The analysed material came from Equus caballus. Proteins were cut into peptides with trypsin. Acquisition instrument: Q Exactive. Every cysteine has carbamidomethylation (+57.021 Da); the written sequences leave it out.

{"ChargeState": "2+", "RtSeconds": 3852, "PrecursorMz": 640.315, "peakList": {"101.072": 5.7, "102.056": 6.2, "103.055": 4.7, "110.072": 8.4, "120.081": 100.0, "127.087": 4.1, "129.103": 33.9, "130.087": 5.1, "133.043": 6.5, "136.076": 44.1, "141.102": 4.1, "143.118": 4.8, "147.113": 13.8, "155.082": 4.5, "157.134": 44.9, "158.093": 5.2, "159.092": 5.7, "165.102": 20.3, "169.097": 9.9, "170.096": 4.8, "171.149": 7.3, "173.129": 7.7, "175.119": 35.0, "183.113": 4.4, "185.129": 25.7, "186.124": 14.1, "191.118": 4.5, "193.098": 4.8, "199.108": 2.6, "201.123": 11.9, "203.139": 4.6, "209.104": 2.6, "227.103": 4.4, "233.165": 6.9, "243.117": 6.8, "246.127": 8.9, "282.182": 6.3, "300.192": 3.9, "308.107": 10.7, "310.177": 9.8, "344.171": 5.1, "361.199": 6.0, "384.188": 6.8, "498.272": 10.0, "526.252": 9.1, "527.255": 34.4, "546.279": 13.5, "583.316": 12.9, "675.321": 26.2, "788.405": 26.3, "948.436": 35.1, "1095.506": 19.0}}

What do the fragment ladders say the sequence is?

The uncharged mass of the precursor at m/z 640.315 (2+) is 1278.615 Da.

y series, C-terminal end first, starting from the mass of water plus a proton (19.018):
y1 175.119: +156.101 = R
y2 361.199: +186.080 = W
y4 546.279: +185.080 = a gap (could be A + N, or G + Q, in either order)
y5 675.321: +129.042 = E
y6 788.405: +113.084 = L/I
y7 948.436: +160.031 = C(+57.02)
y8 1095.506: +147.070 = F
How far from the last y ion to MH+? 184.12 = a gap (could be A + L/I, in either order)

So far the sequence reads (184.12 Da)FCLE(185.080 Da)WR, with masses in place of the unread parts. L = Leu or Ile.

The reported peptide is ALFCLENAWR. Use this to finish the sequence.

Gap 184.12 -> AL (184.121)
Gap 185.080 -> NA (185.080)
Whole peptide: calculated 1278.618 Da, measured 1278.615.

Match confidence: 0.99
Matched peaks:
ion	m/z
y1	175.119
y2	361.199
y4	546.279
y5	675.321
y6	788.405
y7	948.436
y8	1095.506
b2	185.129
y1-NH3	158.093
y2-NH3	344.171
a2	157.134
int(FC)	308.107
imm. E	102.056
imm. F	120.081
imm. C(cam)	133.043
imm. W	159.092